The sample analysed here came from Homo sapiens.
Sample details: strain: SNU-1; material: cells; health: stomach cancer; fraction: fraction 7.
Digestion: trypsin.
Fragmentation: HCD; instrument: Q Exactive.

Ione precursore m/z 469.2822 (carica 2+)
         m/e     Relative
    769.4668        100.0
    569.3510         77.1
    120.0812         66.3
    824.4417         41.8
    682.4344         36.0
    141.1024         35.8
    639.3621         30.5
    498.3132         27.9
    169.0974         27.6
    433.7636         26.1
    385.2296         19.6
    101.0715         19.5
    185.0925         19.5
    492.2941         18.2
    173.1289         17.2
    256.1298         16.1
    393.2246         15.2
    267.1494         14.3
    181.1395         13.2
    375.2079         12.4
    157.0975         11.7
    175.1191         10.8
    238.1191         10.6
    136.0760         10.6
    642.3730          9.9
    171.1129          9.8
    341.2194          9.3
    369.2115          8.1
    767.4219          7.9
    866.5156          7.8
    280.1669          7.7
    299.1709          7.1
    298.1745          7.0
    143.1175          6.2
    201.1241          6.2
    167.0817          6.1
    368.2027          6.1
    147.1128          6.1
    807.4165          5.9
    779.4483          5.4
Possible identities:
- APSIALGFR(+6), 99%
Elemental formula: C37[13C]6H70N12O11
Calculated mass: 936.5488 Da
Error: +1.1 ppm
Cleavages seen: 7 of 8
Protein match: Major facilitator superfamily domain-containing protein 10 (MFSD10, Q14728)
Residues: 232-240
Protein's organism: Homo sapiens
Stretches of unproven order: G7-F8
What each peak is: 120.0812 immonium F | 141.1024 a2 | 143.1175 internal-LG-CO | 157.0975 internal-PS-CO | 167.0817 internal-PS-H2O | 169.0974 b2 | 171.1129 internal-LG | 173.1289 internal-SI-CO | 181.1395 y1 | 185.0925 internal-PS | 201.1241 internal-SI | 238.1191 b3-H2O | 256.1298 b3 | 280.1669 internal-PSI-H2O | 298.1745 internal-PSI | 341.2194 a4 | 368.2027 y3-NH3 | 369.2115 b4 | 385.2296 y3 | 433.7636 y8 2+ | 498.3132 y4 | 569.3510 y5 | 682.4344 y6 | 769.4668 y7 | 866.5156 y8